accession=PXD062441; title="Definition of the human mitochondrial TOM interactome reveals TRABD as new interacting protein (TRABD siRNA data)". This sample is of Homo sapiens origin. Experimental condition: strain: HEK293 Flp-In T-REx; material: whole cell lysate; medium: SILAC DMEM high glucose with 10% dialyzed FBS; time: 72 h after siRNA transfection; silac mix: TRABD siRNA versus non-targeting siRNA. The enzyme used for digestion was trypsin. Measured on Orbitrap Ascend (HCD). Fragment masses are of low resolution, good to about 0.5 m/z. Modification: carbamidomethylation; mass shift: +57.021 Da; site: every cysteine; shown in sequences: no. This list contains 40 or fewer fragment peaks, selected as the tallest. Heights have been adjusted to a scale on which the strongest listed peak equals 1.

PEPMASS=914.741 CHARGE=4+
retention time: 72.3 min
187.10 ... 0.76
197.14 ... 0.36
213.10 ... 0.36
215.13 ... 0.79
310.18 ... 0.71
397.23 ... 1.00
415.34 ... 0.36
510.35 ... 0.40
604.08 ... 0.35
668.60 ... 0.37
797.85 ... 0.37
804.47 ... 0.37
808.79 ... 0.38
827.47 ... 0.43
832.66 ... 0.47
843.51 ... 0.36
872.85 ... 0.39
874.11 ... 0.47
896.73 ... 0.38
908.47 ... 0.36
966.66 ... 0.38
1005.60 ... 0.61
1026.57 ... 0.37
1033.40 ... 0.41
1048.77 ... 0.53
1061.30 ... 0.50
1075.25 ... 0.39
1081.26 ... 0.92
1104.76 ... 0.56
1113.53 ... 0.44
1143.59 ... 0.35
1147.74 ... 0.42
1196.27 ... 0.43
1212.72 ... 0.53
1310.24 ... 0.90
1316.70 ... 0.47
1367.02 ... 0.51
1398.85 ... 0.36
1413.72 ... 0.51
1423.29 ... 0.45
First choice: LTISPDYAYGATGHPGIIPPHATLVFDVELLK[+8.0142]LE, 90%
Mods: a heavy SILAC label on K32
Chemical formula: C165[13C]6H263N37[15N]2O49
Monoisotopic mass: 3654.9429 Da
Backbone bonds with an ion: 8 of 33
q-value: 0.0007
Observed mass: 3654.935 Da
Order not shown by the fragments: L1-T2, I3-S4, P5-Y9, G10-L24, D27-L30, K32-E34
Matched peaks: 187.10 a2, 197.14 b2-H2O, 215.13 b2, 310.18 b3-H2O, 397.23 y3, 415.34 b4, 510.35 y4, 966.66 y8, 1113.53 y9, 1212.72 y10, 1316.70 y25 2+